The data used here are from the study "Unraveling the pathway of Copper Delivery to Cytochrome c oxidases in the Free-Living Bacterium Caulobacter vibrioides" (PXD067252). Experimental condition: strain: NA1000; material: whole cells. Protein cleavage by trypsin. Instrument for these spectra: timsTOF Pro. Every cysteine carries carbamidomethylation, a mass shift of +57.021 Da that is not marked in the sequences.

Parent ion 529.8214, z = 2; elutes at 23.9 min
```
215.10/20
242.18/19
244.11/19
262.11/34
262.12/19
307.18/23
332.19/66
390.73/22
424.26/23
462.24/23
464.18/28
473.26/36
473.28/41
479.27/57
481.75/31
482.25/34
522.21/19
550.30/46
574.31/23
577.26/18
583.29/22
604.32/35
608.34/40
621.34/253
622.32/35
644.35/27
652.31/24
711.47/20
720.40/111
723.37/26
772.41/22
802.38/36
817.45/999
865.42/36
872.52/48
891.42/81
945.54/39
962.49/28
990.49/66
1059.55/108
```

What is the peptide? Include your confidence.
{"LKPVAAFNAK": 0.99}

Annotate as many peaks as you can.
[(332.19, "y3"), (479.27, "y4"), (550.30, "y5"), (621.34, "y6"), (720.40, "y7"), (817.45, "y8"), (945.54, "y9"), (473.28, "y9++"), (242.18, "b2"), (462.24, "y4-NH3"), (604.32, "y6-NH3"), (262.12, "int FN")]

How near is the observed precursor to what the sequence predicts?
The error is -0.2 ppm relative to the theoretical m/z of 529.8215.